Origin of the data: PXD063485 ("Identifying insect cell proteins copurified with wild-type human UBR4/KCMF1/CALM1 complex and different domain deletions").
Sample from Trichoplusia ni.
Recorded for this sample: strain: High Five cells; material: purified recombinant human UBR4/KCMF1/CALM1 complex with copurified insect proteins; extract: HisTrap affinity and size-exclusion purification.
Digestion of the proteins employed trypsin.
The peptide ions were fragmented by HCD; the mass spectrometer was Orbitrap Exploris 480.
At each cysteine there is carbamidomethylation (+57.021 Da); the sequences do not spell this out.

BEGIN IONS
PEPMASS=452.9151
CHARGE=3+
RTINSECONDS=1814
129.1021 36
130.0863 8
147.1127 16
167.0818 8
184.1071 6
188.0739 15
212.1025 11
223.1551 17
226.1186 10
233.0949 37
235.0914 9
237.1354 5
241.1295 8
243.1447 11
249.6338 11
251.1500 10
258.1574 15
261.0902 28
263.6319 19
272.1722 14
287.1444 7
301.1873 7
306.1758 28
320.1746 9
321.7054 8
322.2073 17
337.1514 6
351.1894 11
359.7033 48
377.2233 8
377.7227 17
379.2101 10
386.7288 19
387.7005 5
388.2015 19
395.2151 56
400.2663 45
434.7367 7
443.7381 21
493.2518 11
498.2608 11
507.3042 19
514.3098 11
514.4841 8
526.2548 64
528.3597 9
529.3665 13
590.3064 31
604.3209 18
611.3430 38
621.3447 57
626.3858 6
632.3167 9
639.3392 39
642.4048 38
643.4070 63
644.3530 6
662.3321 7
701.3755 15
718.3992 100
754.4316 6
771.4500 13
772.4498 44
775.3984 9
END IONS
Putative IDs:
  TRHMLPNGFRK (prob. 0.99)
Modified residues: none
Chemical formula: C59H97N21O14S
Matched intensity: 46%
Bonds covered: 7 of 10
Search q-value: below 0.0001
Organism: Trichoplusia ni
Precursor neutral mass: 1355.723 Da
Order not shown by the fragments: T1-R2, G8-R10
Annotated peaks:
147.1127,y_1
507.3042,y_4
621.3447,y_5
718.3992,y_6
359.7033,y_6(2+)
258.1574,b_2
395.2151,b_3
526.2548,b_4
263.6319,b_4(2+)
639.3392,b_5
320.1746,b_5(2+)
129.1021,y_1-18
130.0863,y_1-17
604.3209,y_5-17
701.3755,y_6-17
351.1894,y_6-17(2+)
241.1295,b_2-17
498.2608,a_4
611.3430,a_5